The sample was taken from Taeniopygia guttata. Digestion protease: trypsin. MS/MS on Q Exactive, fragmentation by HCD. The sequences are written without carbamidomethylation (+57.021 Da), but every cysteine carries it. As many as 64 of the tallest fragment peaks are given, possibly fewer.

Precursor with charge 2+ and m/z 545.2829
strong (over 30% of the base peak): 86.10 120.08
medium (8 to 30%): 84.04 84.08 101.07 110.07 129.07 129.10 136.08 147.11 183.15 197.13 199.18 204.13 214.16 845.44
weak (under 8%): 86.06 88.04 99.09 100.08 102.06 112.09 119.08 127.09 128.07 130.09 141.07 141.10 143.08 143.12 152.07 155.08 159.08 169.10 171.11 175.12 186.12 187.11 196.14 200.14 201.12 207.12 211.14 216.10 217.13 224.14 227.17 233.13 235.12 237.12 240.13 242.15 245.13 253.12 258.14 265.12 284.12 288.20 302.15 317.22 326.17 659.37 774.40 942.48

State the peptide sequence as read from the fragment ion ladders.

The precursor is at m/z 545.2829, its charge is 2+, and its neutral mass is 1088.551 Da.

y ions in order from the C-terminus, measured from water plus a proton (19.018):
y1 175.12: +156.10 = R
y2 288.20: +113.08 = L/I
y ion 659.37: +371.17 = an open gap
y ion 774.40: +115.03 = D
y ion 845.44: +71.04 = A
y ion 942.48: +97.04 = P
Going from the last y ion to the whole peptide (MH+): 147.08 = F

Combined: FPAD{371.17}LR. These steps give only the mass of each gap. Any L could be I.

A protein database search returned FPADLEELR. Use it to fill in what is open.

LEE accounts for the 371.17 gap (calc. 371.169).
Total: 1088.550 Da calculated, 1088.551 Da from the precursor.

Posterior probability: 99%
Ions assigned: 84.04: imm. E-H2O; 86.10: imm. L/I; 88.04: imm. D; 102.06: imm. E; 112.09: imm. R-NH3; 120.08: imm. F; 175.12: y(1); 217.13: a(2); 245.13: b(2); 284.12: internal PAD; 288.20: y(2); 659.37: y(5); 774.40: y(6); 845.44: y(7); 942.48: y(8)